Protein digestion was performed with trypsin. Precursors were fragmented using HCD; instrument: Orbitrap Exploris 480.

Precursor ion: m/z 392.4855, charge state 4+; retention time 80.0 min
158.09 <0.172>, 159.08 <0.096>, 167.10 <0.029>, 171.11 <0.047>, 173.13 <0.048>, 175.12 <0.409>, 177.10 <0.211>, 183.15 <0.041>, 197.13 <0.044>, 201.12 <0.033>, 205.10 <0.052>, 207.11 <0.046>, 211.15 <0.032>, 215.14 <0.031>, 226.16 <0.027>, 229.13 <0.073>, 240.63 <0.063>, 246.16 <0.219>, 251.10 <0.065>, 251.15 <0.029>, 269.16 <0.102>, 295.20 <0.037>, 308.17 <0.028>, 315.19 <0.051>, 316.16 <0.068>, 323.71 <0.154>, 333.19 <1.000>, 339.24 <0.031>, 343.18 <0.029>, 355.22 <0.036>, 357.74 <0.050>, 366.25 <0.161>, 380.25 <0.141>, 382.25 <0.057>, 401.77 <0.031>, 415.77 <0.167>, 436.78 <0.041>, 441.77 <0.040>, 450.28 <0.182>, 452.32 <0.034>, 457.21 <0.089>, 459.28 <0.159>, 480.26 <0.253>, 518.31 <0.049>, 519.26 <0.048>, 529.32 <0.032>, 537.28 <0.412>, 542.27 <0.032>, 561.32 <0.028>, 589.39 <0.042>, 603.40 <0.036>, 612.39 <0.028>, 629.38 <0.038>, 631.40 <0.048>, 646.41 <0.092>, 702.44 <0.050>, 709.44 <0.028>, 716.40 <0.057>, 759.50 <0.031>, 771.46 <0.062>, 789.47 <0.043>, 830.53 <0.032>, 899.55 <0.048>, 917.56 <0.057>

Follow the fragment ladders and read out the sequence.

The precursor at m/z 392.4855 with charge 4+ has a neutral mass of 1565.913 Da.

y ladder from the C-terminus, baseline water + proton = 19.018:
y1 175.12: +156.10 = R
y2 246.16: +71.04 = A
y3 333.19: +87.03 = S
y4 480.26: +147.07 = F
y5 537.28: +57.02 = G
Delta mass, final y ion to intact peptide (MH+): 1029.64 = an open gap

b ions: N-terminus first, starting mass one proton (1.007):
b2 226.16: +225.15 = a gap that could be K + P
b3 339.24: +113.08 = L/I
b4 452.32: +113.08 = L/I
b5 589.39: +137.07 = H
b6 646.41: +57.02 = G
b7 759.50: +113.09 = L/I
b8 830.53: +71.03 = A
b9 917.56: +87.03 = S

b 917.56 plus y 537.28 differs from the neutral mass plus two protons by 113.09 = L/I

These steps get as far as {225.15}LLHGLASLGFSAR, leaving the gaps open. Leu and Ile weigh the same, so both are written L.

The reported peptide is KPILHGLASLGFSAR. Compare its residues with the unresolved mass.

The gap of 225.15 is KP, calculated 225.148.
Whole peptide: calculated 1565.904 Da, measured 1565.913.

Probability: 99%
Peak annotations: 175.12: y1; 246.16: y2; 333.19: y3; 167.10: y3^2+; 480.26: y4; 240.63: y4^2+; 537.28: y5; 226.16: b2; 339.24: b3; 452.32: b4; 589.39: b5; 295.20: b5^2+; 646.41: b6; 323.71: b6^2+; 759.50: b7; 380.25: b7^2+; 830.53: b8; 415.77: b8^2+; 917.56: b9; 459.28: b9^2+; 158.09: y1-NH3; 229.13: y2-NH3; 316.16: y3-NH3; 629.38: b6-NH3; 315.19: b6-NH3^2+; 899.55: b9-H2O; 450.28: b9-H2O^2+; 159.08: int(AS); 171.11: int(GL); 173.13: int(SL-CO); 177.10: int(GF-CO); 183.15: int(PI-CO); 201.12: int(SL); 205.10: int(GF); 211.15: int(PI); 251.15: int(LH); 308.17: int(LHG); 518.31: int(PILHG); 631.40: int(PILHGL)